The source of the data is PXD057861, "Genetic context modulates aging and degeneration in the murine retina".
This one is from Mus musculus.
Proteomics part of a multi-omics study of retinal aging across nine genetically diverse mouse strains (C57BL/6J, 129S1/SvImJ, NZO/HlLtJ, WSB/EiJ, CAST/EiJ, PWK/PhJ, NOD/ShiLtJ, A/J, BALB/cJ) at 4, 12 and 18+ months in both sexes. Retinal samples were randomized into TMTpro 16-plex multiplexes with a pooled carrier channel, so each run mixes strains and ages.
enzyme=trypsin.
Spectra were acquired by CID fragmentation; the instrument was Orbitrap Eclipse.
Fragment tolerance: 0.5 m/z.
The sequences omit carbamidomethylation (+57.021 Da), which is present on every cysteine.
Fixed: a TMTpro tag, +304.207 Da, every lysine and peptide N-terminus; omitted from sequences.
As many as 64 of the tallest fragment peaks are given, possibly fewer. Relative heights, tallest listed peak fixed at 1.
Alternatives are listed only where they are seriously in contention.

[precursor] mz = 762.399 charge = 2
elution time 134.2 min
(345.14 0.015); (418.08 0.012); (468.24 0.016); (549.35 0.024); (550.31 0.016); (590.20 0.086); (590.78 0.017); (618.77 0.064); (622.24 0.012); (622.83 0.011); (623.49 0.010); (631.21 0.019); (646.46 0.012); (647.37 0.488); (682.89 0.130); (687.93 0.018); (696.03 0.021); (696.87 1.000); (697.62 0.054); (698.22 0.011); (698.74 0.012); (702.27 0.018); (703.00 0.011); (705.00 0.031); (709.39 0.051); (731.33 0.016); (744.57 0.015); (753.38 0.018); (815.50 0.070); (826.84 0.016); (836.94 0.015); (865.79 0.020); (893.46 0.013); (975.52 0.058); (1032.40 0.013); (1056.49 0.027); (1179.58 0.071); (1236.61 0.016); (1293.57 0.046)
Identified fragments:
549.35,y6
709.39,y7
815.50,b4
975.52,b5
1056.49,y10
1179.58,b7
1236.61,b8
1293.57,b9
Candidate sequences:
* YYALCGFGGVL | 0.90
Mods: only the fixed ones; Elemental formula: C66[13C]7H107N13[15N]2O18S; Calculated monoisotopic mass: 1522.7815 Da; Share of listed intensity explained: 14%; Backbone bonds with an ion: 6 of 10; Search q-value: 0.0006; Organism: Mus musculus; Precursor neutral mass: 1522.783 Da; Peptide ends: one end was not made by the enzyme; Residues the ladder does not order: Y2-L4, G6-F7, V10-L11